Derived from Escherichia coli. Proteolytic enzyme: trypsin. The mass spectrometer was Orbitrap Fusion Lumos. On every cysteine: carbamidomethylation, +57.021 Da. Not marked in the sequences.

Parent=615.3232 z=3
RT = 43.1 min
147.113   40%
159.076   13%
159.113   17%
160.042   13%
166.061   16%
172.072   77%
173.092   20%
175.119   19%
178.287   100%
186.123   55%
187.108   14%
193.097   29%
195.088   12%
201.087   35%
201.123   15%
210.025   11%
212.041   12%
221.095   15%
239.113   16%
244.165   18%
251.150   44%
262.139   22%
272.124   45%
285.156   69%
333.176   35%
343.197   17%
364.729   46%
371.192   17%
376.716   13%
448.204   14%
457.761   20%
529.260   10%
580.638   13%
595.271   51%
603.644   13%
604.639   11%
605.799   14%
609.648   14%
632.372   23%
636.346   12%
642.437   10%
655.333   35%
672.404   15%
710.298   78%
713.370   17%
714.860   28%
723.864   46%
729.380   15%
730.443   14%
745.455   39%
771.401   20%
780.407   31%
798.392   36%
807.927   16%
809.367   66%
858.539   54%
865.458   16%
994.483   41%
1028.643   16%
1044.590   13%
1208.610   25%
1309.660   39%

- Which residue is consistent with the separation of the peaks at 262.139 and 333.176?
  With a residue mass of 71.037, alanine (A) matches the gap of 71.037.

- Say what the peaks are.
  147.113 y1+ | 172.072 b2+ | 186.123 internal GK | 239.113 internal HT | 251.150 internal IH | 262.139 y2+ | 285.156 b3+ | 333.176 y3+ | 343.197 internal KVD | 448.204 y4+ | 595.271 y5+ | 609.648 prec-NH3+++ | 636.346 b6+ | 655.333 y12++ | 710.298 y6+ | 714.860 y13-H2O++ | 723.864 y13++ | 771.401 y14-H2O++ | 780.407 y14++ | 809.367 y7+ | 865.458 y16++ | 994.483 y9+ | 1208.610 y11+ | 1309.660 y12+

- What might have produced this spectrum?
  NGIIHTTIGKVDFDADK (confidence 99%)

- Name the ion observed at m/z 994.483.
  The ion observed at m/z 994.483 is y9+. It represents the last 9 residues (GKVDFDADK), charge 1+.

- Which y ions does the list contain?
  y1, y2, y3, y4, y5, y6, y7, y9, y11, y12, y13, y14 and y16.

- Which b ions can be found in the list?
  b2, b3 and b6.